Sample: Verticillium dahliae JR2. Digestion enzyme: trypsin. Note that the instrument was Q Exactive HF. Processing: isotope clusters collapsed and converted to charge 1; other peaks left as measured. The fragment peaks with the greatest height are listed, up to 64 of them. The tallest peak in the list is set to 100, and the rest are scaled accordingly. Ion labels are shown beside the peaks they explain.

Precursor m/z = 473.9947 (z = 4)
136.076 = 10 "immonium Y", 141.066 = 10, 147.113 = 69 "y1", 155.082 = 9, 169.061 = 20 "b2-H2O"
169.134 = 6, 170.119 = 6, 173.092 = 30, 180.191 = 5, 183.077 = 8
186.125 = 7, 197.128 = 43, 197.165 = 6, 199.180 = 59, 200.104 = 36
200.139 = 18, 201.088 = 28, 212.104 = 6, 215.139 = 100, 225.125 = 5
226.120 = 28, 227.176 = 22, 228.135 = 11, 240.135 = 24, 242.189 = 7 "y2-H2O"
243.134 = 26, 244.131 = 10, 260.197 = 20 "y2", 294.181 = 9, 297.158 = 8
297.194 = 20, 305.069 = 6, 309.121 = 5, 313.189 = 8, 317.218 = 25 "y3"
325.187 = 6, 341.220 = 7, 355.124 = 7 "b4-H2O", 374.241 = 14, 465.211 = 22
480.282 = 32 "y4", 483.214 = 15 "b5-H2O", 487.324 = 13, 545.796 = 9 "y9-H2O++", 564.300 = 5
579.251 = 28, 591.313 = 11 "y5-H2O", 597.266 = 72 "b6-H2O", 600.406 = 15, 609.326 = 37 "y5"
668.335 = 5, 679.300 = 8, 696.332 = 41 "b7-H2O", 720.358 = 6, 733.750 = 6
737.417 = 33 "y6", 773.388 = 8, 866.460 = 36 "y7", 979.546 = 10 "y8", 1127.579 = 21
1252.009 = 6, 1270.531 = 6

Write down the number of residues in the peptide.
Peptide length = 17 residues.

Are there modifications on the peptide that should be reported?
No, there is none to report.

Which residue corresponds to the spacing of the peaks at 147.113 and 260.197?
It works out to 113.084, which fits leucine or isoleucine (L/I) (residue mass 113.084).

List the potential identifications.
* EGADKNVAELEKEYGIK [0.99]

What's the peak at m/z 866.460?
At m/z 866.460 the ion is y7, which denotes the last 7 residues (EKEYGIK), charge 1+.

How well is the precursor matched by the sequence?
Calculated m/z: 473.9955; error: -1.6 ppm.

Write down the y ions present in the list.
y1, y2, y3, y4, y5, y6, y7 and y8.